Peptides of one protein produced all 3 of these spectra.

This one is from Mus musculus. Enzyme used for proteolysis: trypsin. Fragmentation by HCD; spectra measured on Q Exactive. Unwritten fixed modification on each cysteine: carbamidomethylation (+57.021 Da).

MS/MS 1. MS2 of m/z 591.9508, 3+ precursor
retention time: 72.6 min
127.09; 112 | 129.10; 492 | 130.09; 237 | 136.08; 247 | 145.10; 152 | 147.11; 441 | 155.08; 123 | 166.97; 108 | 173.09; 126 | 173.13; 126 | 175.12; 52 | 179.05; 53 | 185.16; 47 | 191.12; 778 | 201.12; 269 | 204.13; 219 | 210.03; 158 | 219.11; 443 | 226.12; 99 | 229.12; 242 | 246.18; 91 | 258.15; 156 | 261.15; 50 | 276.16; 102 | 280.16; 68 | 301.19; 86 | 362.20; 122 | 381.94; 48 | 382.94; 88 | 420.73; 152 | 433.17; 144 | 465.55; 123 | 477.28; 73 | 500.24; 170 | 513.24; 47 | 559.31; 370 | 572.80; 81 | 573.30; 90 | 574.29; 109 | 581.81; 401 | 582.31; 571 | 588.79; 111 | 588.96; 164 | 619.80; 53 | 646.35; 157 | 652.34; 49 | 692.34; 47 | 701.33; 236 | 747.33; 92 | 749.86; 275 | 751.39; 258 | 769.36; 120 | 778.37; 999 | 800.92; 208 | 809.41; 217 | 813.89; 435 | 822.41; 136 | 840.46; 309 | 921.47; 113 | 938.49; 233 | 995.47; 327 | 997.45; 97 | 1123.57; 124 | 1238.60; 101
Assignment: FAGPYDKGEYSPSVQ[Deamidated]K (near certain)
Fragment annotation:
| m/z | ion |
|---|---|
| 127.09 | GP-28 internal |
| 129.10 | y1-18 |
| 130.09 | y1-17 |
| 136.08 | imm. Y |
| 147.11 | y1 |
| 155.08 | GP internal |
| 191.12 | a2 |
| 201.12 | VQ[Deamidated]-28 internal |
| 219.11 | b2 |
| 226.12 | AGP internal |
| 229.12 | VQ[Deamidated] internal |
| 258.15 | y2-18 |
| 276.16 | y2 |
| 280.16 | y5^2 |
| 433.17 | GPYD internal |
| 500.24 | y13^3 |
| 559.31 | y5 |
| 619.80 | y11^2 |
| 646.35 | y6 |
| 692.34 | y12-18^2 |
| 701.33 | y12^2 |
| 749.86 | b14^2 |
| 769.36 | y14-18^2 |
| 778.37 | y14^2 |
| 809.41 | y7 |
| 813.89 | y15^2 |
| 995.47 | y9 |
| 1123.57 | y10 |
| 1238.60 | y11 |

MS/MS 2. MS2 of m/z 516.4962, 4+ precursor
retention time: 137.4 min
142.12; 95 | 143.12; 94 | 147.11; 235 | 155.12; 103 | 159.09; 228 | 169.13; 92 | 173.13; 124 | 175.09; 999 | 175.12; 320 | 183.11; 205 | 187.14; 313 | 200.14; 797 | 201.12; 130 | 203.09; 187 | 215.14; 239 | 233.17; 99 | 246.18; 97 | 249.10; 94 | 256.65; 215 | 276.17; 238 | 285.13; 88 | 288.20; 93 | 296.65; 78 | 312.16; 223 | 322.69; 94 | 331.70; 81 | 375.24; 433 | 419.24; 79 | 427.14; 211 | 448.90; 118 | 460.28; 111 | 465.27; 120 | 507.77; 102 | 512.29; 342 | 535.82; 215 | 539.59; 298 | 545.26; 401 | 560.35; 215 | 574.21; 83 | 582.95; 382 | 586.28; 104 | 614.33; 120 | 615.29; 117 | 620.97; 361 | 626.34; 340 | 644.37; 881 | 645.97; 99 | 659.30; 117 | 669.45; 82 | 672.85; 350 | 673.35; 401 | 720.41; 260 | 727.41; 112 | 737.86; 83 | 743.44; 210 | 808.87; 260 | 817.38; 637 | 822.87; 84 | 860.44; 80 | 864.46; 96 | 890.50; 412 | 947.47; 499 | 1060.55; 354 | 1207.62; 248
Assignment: AMNICEHFLSSFNHVTR (near certain)
Fragment annotation:
| m/z | ion |
|---|---|
| 173.13 | LS-28 internal |
| 175.09 | a2 |
| 175.12 | y1 |
| 183.11 | LS-18 internal |
| 201.12 | LS internal |
| 203.09 | b2 |
| 256.65 | y4^2 |
| 276.17 | y2 |
| 285.13 | HF internal |
| 375.24 | y3 |
| 427.14 | CEH internal |
| 448.90 | y11^3 |
| 512.29 | y4 |
| 545.26 | y13^3 |
| 582.95 | y14^3 |
| 620.97 | y15^3 |
| 626.34 | y5 |
| 672.85 | y11^2 |
| 673.35 | y11^2 isotope |
| 808.87 | y13-17^2 |
| 817.38 | y13^2 |
| 860.44 | y7 |
| 947.47 | y8 |
| 1060.55 | y9 |
| 1207.62 | y10 |

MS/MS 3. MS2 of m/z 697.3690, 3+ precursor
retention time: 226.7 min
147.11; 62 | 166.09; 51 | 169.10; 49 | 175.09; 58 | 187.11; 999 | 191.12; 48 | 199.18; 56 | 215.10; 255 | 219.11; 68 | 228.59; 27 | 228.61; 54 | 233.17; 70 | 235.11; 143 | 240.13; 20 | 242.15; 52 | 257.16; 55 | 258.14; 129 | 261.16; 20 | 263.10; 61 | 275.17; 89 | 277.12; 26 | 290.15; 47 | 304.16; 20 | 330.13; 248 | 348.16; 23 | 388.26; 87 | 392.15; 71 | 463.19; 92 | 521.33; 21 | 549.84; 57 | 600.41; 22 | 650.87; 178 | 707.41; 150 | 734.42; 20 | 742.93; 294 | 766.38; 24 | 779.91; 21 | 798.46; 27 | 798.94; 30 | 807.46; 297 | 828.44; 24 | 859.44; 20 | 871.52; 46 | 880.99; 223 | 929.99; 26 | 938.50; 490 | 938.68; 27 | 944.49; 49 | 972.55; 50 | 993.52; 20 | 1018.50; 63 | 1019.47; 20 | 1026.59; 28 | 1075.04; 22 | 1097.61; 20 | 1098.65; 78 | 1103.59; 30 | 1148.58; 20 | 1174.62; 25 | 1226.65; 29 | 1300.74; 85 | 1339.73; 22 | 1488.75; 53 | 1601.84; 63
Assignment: DVDFEAIW[Oxidation]GAVRDIVLQK (very likely)
Fragment annotation:
| m/z | ion |
|---|---|
| 147.11 | y1 |
| 187.11 | a2 |
| 215.10 | b2 |
| 235.11 | DF-28 internal |
| 242.15 | LQ internal |
| 257.16 | y2-18 |
| 258.14 | y2-17 |
| 263.10 | DF internal |
| 275.17 | y2 |
| 277.12 | FE internal |
| 330.13 | b3 |
| 348.16 | FEA internal |
| 388.26 | y3 |
| 392.15 | DFE internal |
| 463.19 | DFEA internal |
| 521.33 | y9^2 |
| 549.84 | y10^2 |
| 600.41 | y5 |
| 650.87 | y11^2 |
| 707.41 | y12^2 |
| 734.42 | y13-17^2 |
| 742.93 | y13^2 |
| 798.46 | y14-18^2 |
| 798.94 | y14-17^2 |
| 807.46 | y14^2 |
| 880.99 | y15^2 |
| 929.99 | y16-17^2 |
| 938.50 | y16^2 |
| 1300.74 | y11 |

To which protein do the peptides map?
Uricase (Uox, P25688).

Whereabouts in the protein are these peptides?
AMNICEHFLSSFNHVTR (91-107), DVDFEAIWGAVRDIVLQK (203-220), FAGPYDKGEYSPSVQK (221-236).

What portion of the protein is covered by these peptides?
Residue count: 51 covered of 303 total (17%).